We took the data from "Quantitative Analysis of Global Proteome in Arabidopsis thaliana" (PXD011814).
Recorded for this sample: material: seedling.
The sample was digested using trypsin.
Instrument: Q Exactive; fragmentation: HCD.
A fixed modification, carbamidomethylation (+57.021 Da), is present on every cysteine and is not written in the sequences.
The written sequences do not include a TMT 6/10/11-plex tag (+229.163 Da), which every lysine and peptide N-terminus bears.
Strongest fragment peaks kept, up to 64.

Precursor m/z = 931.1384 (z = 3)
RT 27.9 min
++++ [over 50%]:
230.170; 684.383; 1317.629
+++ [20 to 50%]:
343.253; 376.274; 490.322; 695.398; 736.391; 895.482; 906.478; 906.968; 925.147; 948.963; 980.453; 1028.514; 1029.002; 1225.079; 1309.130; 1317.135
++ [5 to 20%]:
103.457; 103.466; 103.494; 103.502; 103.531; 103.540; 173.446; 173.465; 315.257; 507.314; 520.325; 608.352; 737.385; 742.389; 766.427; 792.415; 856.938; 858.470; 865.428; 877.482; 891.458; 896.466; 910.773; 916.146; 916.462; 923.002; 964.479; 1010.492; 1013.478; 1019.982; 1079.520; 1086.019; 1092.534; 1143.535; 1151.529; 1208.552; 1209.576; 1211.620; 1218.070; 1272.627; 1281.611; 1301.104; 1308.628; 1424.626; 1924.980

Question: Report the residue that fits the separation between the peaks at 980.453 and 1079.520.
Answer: The gap equals 99.067 and corresponds to valine (V), which has a residue mass of 99.068.

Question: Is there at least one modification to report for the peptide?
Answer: No, there is none to report.

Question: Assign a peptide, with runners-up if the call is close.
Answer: LFMDEDVETDKDEASTMK (secure)

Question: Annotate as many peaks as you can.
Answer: {"tag ion": 230.170, "a1+": 315.257, "b1+": 343.253, "y1+": 376.274, "b2+": 490.322, "y2+": 507.314, "y3+": 608.352, "y8++": 684.383, "y4+": 695.398, "b4+": 736.391, "y5+": 766.427, "y10++": 792.415, "y11++": 856.938, "b5+": 865.428, "y6-H2O+": 877.482, "b11++": 891.458, "y6+": 895.482, "y12++": 906.478, "precursor-H2O+++": 925.147, "b12++": 948.963, "b6+": 980.453, "y7+": 1010.492, "b13++": 1013.478, "y14-NH3++": 1019.982, "y14++": 1028.514, "b7+": 1079.520, "y15++": 1086.019, "b15++": 1092.534, "y16++": 1151.529, "b8+": 1208.552, "y17++": 1225.079, "b10+": 1424.626}

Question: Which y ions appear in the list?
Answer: y1, y2, y3, y4, y5, y6, y7, y8, y10, y11, y12, y14, y15, y16 and y17.

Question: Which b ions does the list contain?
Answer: b1, b2, b4, b5, b6, b7, b8, b10, b11, b12, b13 and b15.

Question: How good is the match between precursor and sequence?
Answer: The calculated m/z comes out at 931.1377, for an error of +0.8 ppm.

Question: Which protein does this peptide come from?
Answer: Protein disulfide isomerase pTAC5, chloroplastic (PTAC5, A1A6M1), residues 242 to 259; it is shared, with other genes numbering 4.